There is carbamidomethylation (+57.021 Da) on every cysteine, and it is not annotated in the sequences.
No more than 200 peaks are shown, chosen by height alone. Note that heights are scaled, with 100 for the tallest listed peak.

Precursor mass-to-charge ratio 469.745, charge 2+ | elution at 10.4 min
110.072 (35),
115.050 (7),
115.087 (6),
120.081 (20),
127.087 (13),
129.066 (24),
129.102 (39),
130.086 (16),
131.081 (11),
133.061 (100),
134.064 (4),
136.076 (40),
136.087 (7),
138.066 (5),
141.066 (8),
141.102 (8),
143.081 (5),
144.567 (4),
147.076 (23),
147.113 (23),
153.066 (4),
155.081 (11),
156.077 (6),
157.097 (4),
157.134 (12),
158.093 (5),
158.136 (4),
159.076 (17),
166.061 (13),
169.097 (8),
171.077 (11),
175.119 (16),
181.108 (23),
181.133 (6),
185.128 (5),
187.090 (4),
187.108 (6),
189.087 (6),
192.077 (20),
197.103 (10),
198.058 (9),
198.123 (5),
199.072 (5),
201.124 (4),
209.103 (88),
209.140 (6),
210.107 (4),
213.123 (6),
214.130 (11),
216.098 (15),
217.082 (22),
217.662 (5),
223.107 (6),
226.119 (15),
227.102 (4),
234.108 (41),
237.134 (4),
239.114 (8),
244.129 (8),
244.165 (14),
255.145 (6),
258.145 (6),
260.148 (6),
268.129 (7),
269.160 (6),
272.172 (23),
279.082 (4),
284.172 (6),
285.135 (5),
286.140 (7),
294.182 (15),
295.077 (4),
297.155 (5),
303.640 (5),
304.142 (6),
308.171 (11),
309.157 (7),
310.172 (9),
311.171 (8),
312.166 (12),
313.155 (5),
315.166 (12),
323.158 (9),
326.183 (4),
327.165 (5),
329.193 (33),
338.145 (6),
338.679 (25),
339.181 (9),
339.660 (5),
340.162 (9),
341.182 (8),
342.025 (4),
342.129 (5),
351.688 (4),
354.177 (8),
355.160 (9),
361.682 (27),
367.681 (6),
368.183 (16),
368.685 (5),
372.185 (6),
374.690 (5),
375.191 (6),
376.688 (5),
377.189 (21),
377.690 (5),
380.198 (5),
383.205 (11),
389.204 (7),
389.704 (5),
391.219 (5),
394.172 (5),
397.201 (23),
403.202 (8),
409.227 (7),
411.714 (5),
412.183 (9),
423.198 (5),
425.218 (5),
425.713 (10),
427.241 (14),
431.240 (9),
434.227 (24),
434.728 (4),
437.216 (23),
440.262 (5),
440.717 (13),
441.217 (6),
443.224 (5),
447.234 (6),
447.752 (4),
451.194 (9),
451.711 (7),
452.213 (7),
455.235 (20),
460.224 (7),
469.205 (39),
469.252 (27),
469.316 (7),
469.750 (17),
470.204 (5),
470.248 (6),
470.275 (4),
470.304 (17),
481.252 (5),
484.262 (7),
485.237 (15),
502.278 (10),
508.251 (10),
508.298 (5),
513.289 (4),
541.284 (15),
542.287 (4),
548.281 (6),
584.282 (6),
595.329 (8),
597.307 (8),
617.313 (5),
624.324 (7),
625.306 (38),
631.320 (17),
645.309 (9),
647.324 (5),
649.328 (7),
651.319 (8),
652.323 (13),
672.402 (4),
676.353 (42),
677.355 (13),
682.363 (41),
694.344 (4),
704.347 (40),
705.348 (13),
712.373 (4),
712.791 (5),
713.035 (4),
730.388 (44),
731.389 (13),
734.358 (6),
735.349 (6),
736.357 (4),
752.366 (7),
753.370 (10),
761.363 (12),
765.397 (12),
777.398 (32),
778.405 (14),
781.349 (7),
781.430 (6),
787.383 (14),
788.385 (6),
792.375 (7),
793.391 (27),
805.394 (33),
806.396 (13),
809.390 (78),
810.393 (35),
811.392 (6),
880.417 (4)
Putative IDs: {"AHVEAHFK": 0.99}
Mods: none
Elemental formula: C43H63N13O11
Bonds covered: 7 of 7
From protein: Predicted translation factor, contains W2 domain (A0A0F7SMU5)
Protein positions: 254-261
Protein's organism: Phaffia rhodozyma
Precursor neutral mass: 937.475 Da
Fragment annotation: 147.113 y1, 294.182 y2, 431.240 y3, 502.278 y4, 631.320 y5, 730.388 y6, 434.227 y7^2, 209.103 b2, 308.171 b3, 437.216 b4, 508.251 b5, 645.309 b6, 323.158 b6^2, 792.375 b7, 129.102 y1-H2O, 130.086 y1-NH3, 712.373 y6-H2O, 425.218 y7-H2O^2, 425.713 y7-NH3^2, 181.108 a2, 617.313 a6, 338.145 int EAH, 110.072 imm(H), 120.081 imm(F), 210.107 b2+i, 434.728 y7^2+i, 731.389 y6+i
Probably co-isolated: M[+15.9949]MM[+15.9949]TSGSTTHYK, 3+, precursor 469.53. Ions: 279.082 b2, 447.234 y3, 548.281 y4, 649.328 y5, 736.357 y6, 880.417 y8

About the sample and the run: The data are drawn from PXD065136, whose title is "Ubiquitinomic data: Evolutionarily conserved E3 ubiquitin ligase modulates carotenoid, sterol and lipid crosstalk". Organism: Phaffia rhodozyma. Conditions of this sample: strain: CBS 6938; genotype: wild type; material: cells; time: 12 h culture; extract: K-ε-GG ubiquitin remnant peptide enrichment. Protein digestion was performed with trypsin. Fragmentation was carried out by HCD, with Q Exactive HF-X as the instrument.